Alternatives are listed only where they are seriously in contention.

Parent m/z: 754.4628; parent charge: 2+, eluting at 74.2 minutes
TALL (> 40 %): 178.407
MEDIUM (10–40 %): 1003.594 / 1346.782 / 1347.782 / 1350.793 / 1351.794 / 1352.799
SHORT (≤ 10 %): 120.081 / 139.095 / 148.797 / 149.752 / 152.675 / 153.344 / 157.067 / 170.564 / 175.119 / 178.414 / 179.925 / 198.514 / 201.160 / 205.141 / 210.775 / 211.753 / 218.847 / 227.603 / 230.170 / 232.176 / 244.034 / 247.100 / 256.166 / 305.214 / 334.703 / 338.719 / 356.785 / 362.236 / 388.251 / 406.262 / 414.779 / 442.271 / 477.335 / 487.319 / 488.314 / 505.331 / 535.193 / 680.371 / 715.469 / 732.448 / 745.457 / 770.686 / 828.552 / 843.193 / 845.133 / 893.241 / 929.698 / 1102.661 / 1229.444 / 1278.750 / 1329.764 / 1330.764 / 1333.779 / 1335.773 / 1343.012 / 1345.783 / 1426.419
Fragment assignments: y1+ +R 175.12; y6+ 680.37; y9+ +PIL 1003.59; y10+ +V 1102.66; b1+ +[+304.2071]-T 406.26; b2+ +V 505.33; b4+ +PI 715.47; b5+ +L 828.55; b2-H2O+ 487.32; a2+ 477.34; parent-H2O++ 745.46; immonium F 120.08; tag ion 305.21
Peptide candidates:
#1 [+304.2071]-TVPILFASTVR	near certain
Formula: C64[13C]7H119N15[15N]2O18
Cleavages seen: 5 of 10
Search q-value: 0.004
Protein match: Long-chain fatty acid transport protein 4 (SLC27A4, Q6P1M0)
Species: Homo sapiens
Precursor neutral mass: 1506.911 Da

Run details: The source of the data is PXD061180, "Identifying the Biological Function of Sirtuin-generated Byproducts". Taxon: Homo sapiens. Recorded for this sample: strain: HCT116; material: cell lysate; extract: soluble fraction after 48-58 °C heat gradient; multiplexed treatments: water control, O-acetyl-ADP-ribose, ADP-ribose, nicotinamide, NAD, AMP (1 mM each). Proteins were subjected to digestion with trypsin. Fragment spectra were generated by HCD and measured on Orbitrap Fusion Lumos.